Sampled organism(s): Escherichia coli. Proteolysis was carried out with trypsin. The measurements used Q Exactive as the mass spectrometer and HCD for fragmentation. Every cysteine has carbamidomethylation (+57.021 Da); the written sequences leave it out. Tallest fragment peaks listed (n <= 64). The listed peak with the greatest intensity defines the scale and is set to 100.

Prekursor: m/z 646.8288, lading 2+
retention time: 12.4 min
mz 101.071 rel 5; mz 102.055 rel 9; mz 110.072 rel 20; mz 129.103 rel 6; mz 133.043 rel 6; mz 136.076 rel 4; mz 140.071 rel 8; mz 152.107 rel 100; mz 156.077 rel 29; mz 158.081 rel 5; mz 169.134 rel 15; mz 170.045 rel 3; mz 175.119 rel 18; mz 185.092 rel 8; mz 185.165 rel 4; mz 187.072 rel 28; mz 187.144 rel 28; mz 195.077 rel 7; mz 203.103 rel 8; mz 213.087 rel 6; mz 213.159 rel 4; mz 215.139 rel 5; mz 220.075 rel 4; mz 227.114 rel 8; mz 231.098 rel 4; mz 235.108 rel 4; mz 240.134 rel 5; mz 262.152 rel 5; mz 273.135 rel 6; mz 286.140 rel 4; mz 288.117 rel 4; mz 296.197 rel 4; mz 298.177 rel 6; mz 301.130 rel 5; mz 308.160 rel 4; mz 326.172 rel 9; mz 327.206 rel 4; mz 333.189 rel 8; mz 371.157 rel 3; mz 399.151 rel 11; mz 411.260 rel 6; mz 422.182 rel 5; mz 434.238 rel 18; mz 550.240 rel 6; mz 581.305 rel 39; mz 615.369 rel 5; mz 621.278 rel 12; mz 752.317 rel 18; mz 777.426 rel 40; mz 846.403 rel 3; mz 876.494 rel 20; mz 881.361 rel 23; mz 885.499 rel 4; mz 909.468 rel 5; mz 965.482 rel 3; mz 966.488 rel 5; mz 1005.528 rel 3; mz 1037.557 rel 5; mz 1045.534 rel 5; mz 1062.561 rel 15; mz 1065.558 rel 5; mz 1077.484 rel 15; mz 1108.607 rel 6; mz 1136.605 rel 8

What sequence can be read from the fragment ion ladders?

The precursor, m/z 646.8288 with charge state 2+, has neutral mass 1291.643 Da.

Start at 19.018 (water plus a proton) and follow the y series from the C-terminus:
y1 175.119: +156.101 = R
y2 262.152: +87.033 = S
y3 333.189: +71.037 = A
y4 434.238: +101.049 = T
y5 581.305: +147.067 = F
y ion 777.426: +196.121 = a gap that may be P + V (this step gives no order)
y ion 876.494: +99.068 = V
y ion 1062.561: +186.067 = a gap that may be W, or A + D, or E + G (this step gives no order)
Subtracting the last y ion from MH+: 230.09 = a gap that may be E + T, or M + V (this step gives no order)

b series, N-terminal end first, starting from the mass of a proton (1.007):
b2 231.098: +230.091 = a gap that may be E + T, or M + V (this step gives no order)
b3 288.117: +57.019 = G

b 288.117 plus y 876.494 differs from the neutral mass plus two protons by 129.05 = E

Together the steps give <gap 230.091>GEV<gap 196.121>FTASR, with each open stretch written as its mass.

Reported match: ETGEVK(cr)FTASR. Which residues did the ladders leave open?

The gap of 230.091 is ET, calculated 230.090.
The gap of 196.121 is K(cr), calculated 196.121.
Peptide mass: 1291.641 Da (calculated).

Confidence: high
Ions assigned:
- 102.055: a1+
- 175.119: y1+
- 203.103: a2+
- 213.087: b2-H2O+
- 231.098: b2+
- 262.152: y2+
- 286.140: int. GEV
- 288.117: b3+
- 333.189: y3+
- 399.151: b4-H2O+
- 434.238: y4+
- 581.305: y5+
- 777.426: y6+
- 876.494: y7+
- 1045.534: y9-NH3+
- 1062.561: y9+